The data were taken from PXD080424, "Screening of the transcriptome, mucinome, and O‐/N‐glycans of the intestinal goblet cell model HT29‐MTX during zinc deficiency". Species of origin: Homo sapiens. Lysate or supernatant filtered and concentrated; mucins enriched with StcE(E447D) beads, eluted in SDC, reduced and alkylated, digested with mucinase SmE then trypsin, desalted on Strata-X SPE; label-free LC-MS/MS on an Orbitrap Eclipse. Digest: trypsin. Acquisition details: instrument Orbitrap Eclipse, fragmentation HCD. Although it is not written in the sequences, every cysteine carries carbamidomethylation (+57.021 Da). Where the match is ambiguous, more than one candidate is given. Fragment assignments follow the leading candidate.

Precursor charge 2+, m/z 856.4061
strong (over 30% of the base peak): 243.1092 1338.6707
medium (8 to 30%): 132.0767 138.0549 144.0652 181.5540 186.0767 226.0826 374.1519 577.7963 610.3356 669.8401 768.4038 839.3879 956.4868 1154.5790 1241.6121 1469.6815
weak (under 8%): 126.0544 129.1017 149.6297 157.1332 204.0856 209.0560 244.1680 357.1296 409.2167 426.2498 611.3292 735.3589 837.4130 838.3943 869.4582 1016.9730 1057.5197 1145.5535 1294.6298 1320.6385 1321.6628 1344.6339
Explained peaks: b2-NH3+ 226.08, b2+ 243.11, b3-NH3+ 357.13, b3+ 374.15, y4-NH3+ 409.22, y4+ 426.25, y12++ 577.80, y6+ 610.34, y14++ 669.84, y15++ 735.36, y8+ 768.40, y9+ 869.46, y10+ 956.49, y11+ 1057.52, y12+ 1154.58, y13+ 1241.61, y14-H2O+ 1320.64, y14-NH3+ 1321.66, y14+ 1338.67
Leading candidate: NQMPSPTSTGTPSPGPR - high
Precursor error: -1.1 ppm
Cleavages seen: 10 of 16
From protein: Receptor-interacting serine/threonine-protein kinase 3 (RIPK3, Q9Y572)
Position in protein: 406-422
Species: Homo sapiens